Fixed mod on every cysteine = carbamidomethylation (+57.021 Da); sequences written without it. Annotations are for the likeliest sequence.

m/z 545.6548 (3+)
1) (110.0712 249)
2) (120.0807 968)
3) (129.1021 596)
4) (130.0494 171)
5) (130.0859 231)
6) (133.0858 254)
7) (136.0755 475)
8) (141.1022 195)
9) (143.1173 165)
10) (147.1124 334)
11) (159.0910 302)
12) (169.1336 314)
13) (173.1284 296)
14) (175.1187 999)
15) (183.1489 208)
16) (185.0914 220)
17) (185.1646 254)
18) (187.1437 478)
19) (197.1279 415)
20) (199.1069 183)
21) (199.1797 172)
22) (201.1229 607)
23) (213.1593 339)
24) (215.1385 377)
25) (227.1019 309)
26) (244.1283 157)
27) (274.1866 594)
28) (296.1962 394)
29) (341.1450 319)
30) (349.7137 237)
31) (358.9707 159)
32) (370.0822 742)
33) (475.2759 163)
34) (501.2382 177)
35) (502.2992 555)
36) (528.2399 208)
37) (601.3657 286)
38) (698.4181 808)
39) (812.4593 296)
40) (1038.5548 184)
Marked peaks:
* 175.1187 = y1+ +R
* 274.1866 = y2+ +V
* 502.2992 = y4+ +VE
* 601.3657 = y5+ +V
* 698.4181 = y6+ +P
* 349.7137 = y6++
* 812.4593 = y7+ +N
* 1038.5548 = y9+ +PE
* 215.1385 = b2+ +LT
* 197.1279 = b2-H2O+
* 296.1962 = b3-H2O+
* 187.1437 = a2+
* 341.1450 = int(PEN)
Call: LTVLVAPENPVVEVR (99%)
Calculated monoisotopic mass: 1633.9403 Da

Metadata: The sample comes from Homo sapiens. The fragments were produced by HCD.